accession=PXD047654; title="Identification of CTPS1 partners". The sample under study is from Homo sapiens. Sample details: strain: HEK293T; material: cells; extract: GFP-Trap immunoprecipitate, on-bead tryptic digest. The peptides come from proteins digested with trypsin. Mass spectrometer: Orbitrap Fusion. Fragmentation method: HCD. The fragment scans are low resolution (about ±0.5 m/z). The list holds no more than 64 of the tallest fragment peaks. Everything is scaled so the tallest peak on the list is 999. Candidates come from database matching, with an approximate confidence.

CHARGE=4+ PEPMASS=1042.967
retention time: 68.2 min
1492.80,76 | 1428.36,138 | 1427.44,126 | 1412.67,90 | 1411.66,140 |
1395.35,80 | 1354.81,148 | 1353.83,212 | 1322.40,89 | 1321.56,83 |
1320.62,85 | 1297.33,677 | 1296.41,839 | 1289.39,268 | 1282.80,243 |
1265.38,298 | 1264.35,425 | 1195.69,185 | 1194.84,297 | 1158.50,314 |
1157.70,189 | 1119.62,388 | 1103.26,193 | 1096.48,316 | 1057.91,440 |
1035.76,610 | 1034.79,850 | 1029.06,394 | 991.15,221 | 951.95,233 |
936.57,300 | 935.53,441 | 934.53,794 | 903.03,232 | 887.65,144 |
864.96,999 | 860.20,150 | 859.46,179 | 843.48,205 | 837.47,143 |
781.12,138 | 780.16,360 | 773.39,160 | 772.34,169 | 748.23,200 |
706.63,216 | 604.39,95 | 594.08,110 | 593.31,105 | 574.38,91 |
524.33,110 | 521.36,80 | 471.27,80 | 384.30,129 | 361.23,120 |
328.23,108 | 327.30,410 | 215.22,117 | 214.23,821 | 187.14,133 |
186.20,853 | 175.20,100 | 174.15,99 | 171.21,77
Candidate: NVLGWQDANSTEFDPTTSHPVVVDM(+15.99)PEHNPGQ(+0.98)MGGTMR, about even or NVLGWQDANSTEFDPTTSHPVVVDM(+15.99)PEHN(+0.98)PGQMGGTMR, less likely or NVLGWQDAN(+0.98)STEFDPTTSHPVVVDM(+15.99)PEHNPGQMGGTMR, less likely or NVLGWQ(+0.98)DANSTEFDPTTSHPVVVDM(+15.99)PEHNPGQMGGTMR, less likely
Protein: CTP synthase 1 (CTPS1, P17812) | Protein positions: 412-449
Fragment assignments (first sequence): 175.20 -> y1+; 521.36 -> y5+; 887.65 -> y16++; 1034.79 -> y19++; 864.96 -> y24+++; 1029.06 -> y28+++; 1057.91 -> y29+++; 1119.62 -> y31+++; 214.23 -> b2+; 327.30 -> b3+; 384.30 -> b4+; 186.20 -> a2+; 594.08 -> y11++ or b11++